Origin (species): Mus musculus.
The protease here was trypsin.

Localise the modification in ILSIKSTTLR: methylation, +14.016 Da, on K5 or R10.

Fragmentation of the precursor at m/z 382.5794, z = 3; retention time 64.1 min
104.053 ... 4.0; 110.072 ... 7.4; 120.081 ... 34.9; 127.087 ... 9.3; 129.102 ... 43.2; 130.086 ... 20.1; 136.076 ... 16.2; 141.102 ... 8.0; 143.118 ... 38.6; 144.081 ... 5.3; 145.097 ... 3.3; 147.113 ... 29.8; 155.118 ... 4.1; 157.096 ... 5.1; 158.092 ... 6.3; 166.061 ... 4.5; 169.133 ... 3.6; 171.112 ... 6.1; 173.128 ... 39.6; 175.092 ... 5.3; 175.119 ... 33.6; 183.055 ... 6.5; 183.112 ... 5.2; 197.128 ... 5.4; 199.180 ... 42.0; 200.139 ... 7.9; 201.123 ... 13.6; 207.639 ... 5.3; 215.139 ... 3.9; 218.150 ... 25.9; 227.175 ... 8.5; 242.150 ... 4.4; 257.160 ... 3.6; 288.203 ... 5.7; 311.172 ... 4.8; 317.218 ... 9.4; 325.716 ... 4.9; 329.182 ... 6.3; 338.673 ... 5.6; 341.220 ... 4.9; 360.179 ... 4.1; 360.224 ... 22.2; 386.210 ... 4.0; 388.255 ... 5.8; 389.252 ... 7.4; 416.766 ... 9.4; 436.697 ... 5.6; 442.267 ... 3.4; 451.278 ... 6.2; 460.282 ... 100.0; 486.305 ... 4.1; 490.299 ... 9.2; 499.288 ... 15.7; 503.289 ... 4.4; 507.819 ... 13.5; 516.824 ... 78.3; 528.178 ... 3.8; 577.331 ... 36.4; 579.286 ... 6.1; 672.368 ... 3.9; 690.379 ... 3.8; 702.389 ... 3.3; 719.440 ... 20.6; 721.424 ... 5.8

Placement on K5 fits y1 at 175.119, y4 at 490.299 and y5 at 577.331; placement on R10 does not. The site is K5, and the peptide is written ILSIK[+14.0157]STTLR.

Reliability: 90%
Fragment assignments:
158.092: y1-NH3
173.128: internal LS-CO
175.119: y1
183.112: internal LS-H2O
197.128: internal TL-H2O
199.180: a2
201.123: internal LS
215.139: internal TL
227.175: b2
288.203: y2
360.224: y6^2
389.252: y3
416.766: y7^2
451.278: y8-H2O^2
460.282: y8^2
490.299: y4
507.819: y9-H2O^2
516.824: y9^2
577.331: y5
719.440: y6